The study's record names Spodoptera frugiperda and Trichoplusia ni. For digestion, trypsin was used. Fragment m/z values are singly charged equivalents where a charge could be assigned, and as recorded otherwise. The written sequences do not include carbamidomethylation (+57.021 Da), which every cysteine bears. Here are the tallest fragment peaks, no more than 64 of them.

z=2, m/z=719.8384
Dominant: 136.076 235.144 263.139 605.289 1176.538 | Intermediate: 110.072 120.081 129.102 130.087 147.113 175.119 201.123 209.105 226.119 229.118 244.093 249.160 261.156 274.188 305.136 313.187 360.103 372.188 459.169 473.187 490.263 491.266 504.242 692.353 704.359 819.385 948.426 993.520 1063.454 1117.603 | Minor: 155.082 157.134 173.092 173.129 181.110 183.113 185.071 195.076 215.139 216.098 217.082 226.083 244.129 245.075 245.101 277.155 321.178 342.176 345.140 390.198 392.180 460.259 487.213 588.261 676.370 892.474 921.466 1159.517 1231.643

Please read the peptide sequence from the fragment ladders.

A neutral mass of 1437.662 Da follows from the precursor at m/z 719.8384 with charge 2+.

With water plus a proton (19.018) as the starting point, the y ladder from the C-terminus reads:
y1 147.113: +128.095 = K
y2 261.156: +114.043 = N
y3 390.198: +129.042 = E
y4 504.242: +114.044 = N
y5 605.289: +101.047 = T
y6 704.359: +99.070 = V
y7 819.385: +115.026 = D
y8 948.426: +129.041 = E
y9 1063.454: +115.028 = D
y10 1176.538: +113.084 = L/I
From the last y ion to the whole peptide (MH+): 262.13 = a gap that could be V + Y

Together the steps give [gap 262.13]LDEDVTNENK, with each open stretch written as its mass. Mass does not tell L from I, so L stands for either.

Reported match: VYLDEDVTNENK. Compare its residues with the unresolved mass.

262.13: VY, 262.132 by calculation
Its calculated mass is 1437.662 Da, and the precursor gives 1437.662.

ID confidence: firm, 99%
Explained peaks: y1-H2O = 129.102, y1-NH3 = 130.087, imm(Y) = 136.076, y1 = 147.113, int. VT-CO = 173.129, int. VT-H2O = 183.113, int. VT = 201.123, int. TN = 216.098, int. DE-CO = 217.082, int. NE-H2O = 226.083, int. LD = 229.118, a2 = 235.144, int. NE = 244.093, y2-NH3 = 244.129, int. DE = 245.075, int. YL-CO = 249.160, y2 = 261.156, b2 = 263.139, int. YL = 277.155, int. TNE = 345.140, int. DED = 360.103, y3-H2O = 372.188, y3 = 390.198, int. YLD = 392.180, int. DEDV = 459.169, int. LDED = 473.187, y4-NH3 = 487.213, y4 = 504.242, y5-NH3 = 588.261, y5 = 605.289, y6 = 704.359, y7 = 819.385, y8 = 948.426, y9 = 1063.454, y10-NH3 = 1159.517, y10 = 1176.538